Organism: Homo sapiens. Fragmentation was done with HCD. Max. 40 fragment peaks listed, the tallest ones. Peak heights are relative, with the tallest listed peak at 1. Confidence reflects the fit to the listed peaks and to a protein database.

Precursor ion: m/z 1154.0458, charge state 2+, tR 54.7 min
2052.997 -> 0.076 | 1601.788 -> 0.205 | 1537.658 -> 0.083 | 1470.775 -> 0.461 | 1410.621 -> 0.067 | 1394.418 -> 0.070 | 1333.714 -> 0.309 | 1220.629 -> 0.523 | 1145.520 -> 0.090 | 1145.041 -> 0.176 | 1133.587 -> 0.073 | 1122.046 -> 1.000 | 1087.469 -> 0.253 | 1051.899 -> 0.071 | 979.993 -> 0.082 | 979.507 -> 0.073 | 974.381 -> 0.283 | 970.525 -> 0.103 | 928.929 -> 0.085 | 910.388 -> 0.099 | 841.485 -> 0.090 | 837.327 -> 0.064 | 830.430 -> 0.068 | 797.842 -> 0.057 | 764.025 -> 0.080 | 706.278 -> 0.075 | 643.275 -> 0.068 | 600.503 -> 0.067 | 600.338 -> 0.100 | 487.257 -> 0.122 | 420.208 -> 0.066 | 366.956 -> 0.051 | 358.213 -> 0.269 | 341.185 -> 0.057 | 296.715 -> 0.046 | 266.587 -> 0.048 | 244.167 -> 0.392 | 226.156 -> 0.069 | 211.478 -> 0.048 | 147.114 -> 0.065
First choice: SM(+15.99)DENLMHISYEAGILENPK (confidence 0.95)
PTMs: oxidation on M2 | Elemental formula: C98H155N25O35S2 | Calculated monoisotopic mass: 2306.0559 Da | Precursor mass error: +9.2 ppm | Matched intensity: 84% | Bond coverage: 15 of 19 | Source protein: Argininosuccinate synthase (ASS1, P00966) | Location: 180-199 | Measured neutral mass: 2306.077 Da | Order not shown by the fragments: S1-D3, E4-L6
Assigned peaks:
m/z 147.114: y1
m/z 226.156: y2-H2O
m/z 244.167: y2
m/z 341.185: y3-NH3
m/z 358.213: y3
m/z 487.257: y4
m/z 600.338: y5
m/z 706.278: b6
m/z 797.842: b14++
m/z 837.327: b7
m/z 841.485: y8
m/z 910.388: b8-CH4SO
m/z 970.525: y9
m/z 974.381: b8
m/z 979.507: y17++
m/z 1087.469: b9
m/z 1122.046: parent-CH4SO++
m/z 1133.587: y10
m/z 1145.041: parent-H2O++
m/z 1145.520: parent-NH3++
m/z 1220.629: y11
m/z 1333.714: y12
m/z 1470.775: y13
m/z 1537.658: b13
m/z 1601.788: y14